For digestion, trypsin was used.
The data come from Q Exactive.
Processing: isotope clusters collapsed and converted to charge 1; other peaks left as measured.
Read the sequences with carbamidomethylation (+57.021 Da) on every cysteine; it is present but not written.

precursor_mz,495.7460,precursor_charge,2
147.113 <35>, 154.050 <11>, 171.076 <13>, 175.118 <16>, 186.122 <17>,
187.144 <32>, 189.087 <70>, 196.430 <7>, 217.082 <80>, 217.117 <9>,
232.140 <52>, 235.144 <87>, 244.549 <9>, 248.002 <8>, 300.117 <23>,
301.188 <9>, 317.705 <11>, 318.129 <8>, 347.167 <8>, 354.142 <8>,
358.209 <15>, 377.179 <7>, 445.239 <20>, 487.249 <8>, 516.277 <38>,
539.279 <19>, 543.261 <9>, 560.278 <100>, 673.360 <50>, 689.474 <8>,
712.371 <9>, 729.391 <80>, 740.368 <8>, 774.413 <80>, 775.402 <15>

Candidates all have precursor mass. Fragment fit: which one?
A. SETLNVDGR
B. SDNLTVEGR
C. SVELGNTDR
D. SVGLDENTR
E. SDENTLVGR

Candidate A. Matches among the b and y ions: 8 for A, 2 for B, 1 for C, 1 for D and 2 for E.

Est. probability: 99%
What each peak is:
mz,ion
175.118,y1
232.140,y2
347.167,y3
560.278,y5
673.360,y6
774.413,y7
217.082,b2
318.129,b3
300.117,b3-H2O
189.087,a2